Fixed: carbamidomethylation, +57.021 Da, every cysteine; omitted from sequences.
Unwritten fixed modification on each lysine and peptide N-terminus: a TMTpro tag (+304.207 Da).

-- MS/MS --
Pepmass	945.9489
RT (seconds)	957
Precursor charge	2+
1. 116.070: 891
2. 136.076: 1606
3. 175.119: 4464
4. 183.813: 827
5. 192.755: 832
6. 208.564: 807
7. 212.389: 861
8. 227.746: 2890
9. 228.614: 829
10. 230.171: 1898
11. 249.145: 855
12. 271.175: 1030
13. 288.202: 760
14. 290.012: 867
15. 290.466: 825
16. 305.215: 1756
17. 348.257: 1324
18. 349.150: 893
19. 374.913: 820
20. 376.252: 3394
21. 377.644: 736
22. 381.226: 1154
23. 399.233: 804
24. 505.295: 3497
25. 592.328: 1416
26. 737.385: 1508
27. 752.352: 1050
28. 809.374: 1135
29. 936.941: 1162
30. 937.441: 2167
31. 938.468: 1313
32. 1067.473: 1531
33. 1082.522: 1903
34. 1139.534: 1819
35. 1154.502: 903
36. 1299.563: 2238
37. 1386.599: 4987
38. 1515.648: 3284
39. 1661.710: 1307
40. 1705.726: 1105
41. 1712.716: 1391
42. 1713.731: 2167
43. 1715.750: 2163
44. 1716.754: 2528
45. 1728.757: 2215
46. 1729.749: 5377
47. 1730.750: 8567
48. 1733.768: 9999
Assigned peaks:
  175.119 y1
  288.202 y2
  737.385 y6
  938.468 y8
  1082.522 y10
  1139.534 y11
  1299.563 y12
  1386.599 y13
  1515.648 y14
  376.252 b1
  505.295 b2
  592.328 b3
  752.352 b4
  809.374 b5
  1067.473 b8
  1154.502 b9
  1716.754 b14
  271.175 y2-NH3
  399.233 y3-NH3
  348.257 a1
  936.941 parent-H2O++
  937.441 parent-NH3++
  349.150 internal GYQ
  136.076 imm Y
  305.215 intact tag
Matches:
1) AESCGSGNSTGYQIR (prob. 99%)
PTMs: only the fixed ones
Theoretical neutral mass: 1889.8862 Da
Mass error: -1.6 ppm
Explained intensity: 50%
Bond coverage: 10 of 14
Protein's organism: Homo sapiens
Observed mass: 1889.883 Da
Stretches of unproven order: S6-G7, T10-Q13

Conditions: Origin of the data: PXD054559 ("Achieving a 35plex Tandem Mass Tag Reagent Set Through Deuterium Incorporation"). organism=Homo sapiens. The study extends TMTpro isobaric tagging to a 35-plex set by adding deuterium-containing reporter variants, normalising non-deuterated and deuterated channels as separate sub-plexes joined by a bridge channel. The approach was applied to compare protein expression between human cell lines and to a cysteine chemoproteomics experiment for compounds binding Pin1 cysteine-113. Sample details: material: cells. The peptides come from proteins digested with trypsin. Precursors were fragmented using HCD.